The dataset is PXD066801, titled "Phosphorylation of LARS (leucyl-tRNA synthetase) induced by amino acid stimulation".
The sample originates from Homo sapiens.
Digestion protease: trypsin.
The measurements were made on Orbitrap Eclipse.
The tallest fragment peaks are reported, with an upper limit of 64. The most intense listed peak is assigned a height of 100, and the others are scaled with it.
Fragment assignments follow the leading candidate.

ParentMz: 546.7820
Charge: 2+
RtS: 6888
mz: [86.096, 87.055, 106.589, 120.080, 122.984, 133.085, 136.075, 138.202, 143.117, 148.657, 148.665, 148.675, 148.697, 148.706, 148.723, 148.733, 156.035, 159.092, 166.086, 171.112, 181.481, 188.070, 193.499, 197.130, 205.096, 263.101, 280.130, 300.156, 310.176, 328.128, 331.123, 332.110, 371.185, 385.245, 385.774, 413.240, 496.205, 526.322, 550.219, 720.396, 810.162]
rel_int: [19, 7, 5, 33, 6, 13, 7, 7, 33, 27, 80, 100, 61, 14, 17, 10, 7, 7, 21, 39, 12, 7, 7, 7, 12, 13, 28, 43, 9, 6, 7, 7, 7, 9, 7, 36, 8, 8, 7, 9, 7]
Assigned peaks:
86.096 imm. L/I
87.055 imm. N
120.080 imm. F
143.117 a(2)
166.086 y(1)
171.112 b(2)
263.101 y(2)-NH3
280.130 y(2)
300.156 b(3)
331.123 internal SEN
385.245 a(4)
413.240 b(4)
496.205 y(4)
526.322 b(5)
550.219 y(5)-NH3
Interpretation: GLELIASENF - near certain, 99%
Modifications: none; Elemental formula: C49H77N11O17; Calculated monoisotopic mass: 1091.5499 Da; Share of listed intensity explained: 41%; Cleavages seen: 7 of 9; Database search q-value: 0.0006; Stretches of unproven order: G1-L2, S7-E8